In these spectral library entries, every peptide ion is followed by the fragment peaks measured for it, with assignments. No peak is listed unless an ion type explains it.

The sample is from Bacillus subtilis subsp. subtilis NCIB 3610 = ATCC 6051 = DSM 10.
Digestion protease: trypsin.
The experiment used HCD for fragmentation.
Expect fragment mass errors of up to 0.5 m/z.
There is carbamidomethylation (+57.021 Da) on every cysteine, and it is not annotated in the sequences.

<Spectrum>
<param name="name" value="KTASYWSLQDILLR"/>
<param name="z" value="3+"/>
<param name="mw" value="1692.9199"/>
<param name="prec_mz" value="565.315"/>
<x>201.12 288.11 369.21 379.32 388.21 401.26 435.99 514.31 533.26 551.20 552.29 591.18 629.33 630.35 737.27 740.35 741.33 757.36 758.41 806.27 824.29 870.40 871.48 937.42 957.49</x>
<abundance>11.9 24.9 9.0 8.4 10.2 44.3 8.0 46.9 13.3 25.3 8.1 8.0 100.0 46.7 17.2 27.7 15.8 97.9 57.9 28.1 28.9 20.3 10.4 10.3 13.4</abundance>
<assignment>"y3 2+" "y2" "b6 2+" "y6 2+" "b4" "y3" "y7 2+" "y4" "b9 2+ or b5-H2O" "b5" "b5 13C" "b10 2+" "y5" "y5 13C" "b6" "y6-NH3" "y6-NH3 13C" "y6" "y6 13C" "b7-H2O" "b7" "y7" "y7 13C" "b8" "y8"</assignment>
</Spectrum>
Estimated probability: 99%

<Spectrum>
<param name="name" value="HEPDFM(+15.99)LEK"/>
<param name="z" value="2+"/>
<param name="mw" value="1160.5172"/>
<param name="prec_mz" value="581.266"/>
<x>239.08 249.12 267.09 389.17 683.19 773.23 895.35 896.31</x>
<abundance>54.8 31.8 100.0 12.9 9.0 14.2 50.3 17.4</abundance>
<assignment>"a2" "b2-H2O" "b2" "y3" "y5" "b6" "y7" "y7 13C"</assignment>
</Spectrum>
Estimated probability: 95%

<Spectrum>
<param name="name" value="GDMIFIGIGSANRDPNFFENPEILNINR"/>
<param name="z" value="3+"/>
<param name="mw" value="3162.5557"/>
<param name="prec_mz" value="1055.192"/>
<x>276.08 304.12 399.06 402.24 417.12 516.10 546.17 564.17 629.25 742.33 743.25 871.47 968.53 969.47 1082.48 1087.14 1158.95</x>
<abundance>21.0 100.0 20.4 25.1 45.6 39.3 23.3 52.6 42.4 36.6 20.5 21.1 67.6 50.0 34.9 20.3 29.0</abundance>
<assignment>"a3" "b3" "b4-H2O" "y3" "b4" "y4" "b5-H2O" "b5" "y5" "y6" "y6 13C" "y7" "y8" "y8 13C" "y9" "y18 2+" "y20 2+"</assignment>
</Spectrum>
Estimated probability: 99%

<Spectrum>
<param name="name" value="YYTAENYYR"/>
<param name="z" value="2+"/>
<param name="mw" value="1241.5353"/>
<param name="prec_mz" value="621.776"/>
<x>299.13 327.09 338.18 410.16 428.24 501.15 531.33 615.23 616.21 744.27 745.27 815.26 816.27 916.31 917.38 1061.40 1079.46 1080.47</x>
<abundance>100.0 19.1 6.8 9.1 5.2 5.6 8.9 22.8 5.7 23.4 6.2 41.1 9.9 99.5 36.8 3.9 12.5 6.9</abundance>
<assignment>"a2" "b2" "y2" "b3-H2O" "b3" "y3" "y8-H2O 2+" "y4" "y4 13C" "y5" "y5 13C" "y6" "y6 13C" "y7" "y7 13C" "y8-H2O" "y8" "y8 13C"</assignment>
</Spectrum>
Estimated probability: 99%

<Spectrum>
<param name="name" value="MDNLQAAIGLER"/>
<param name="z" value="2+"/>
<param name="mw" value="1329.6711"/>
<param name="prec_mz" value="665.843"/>
<x>219.11 247.05 343.04 361.12 362.05 446.10 474.20 585.10 587.23 588.12 658.45 729.29 730.24 840.42 857.36 970.46 1084.48</x>
<abundance>13.7 35.1 13.9 76.9 16.8 25.3 79.2 13.7 38.5 15.5 82.6 100.0 22.2 20.2 78.8 22.6 15.1</abundance>
<assignment>"a2" "b2" "b3-H2O" "b3" "b3 13C" "a4" "y4 or b4" "b5-NH3" "y5" "y5 13C" "y6" "y7" "y7 13C" "b8-NH3 or y8-NH3" "y8 or b8" "y9" "y10"</assignment>
</Spectrum>
Estimated probability: 99%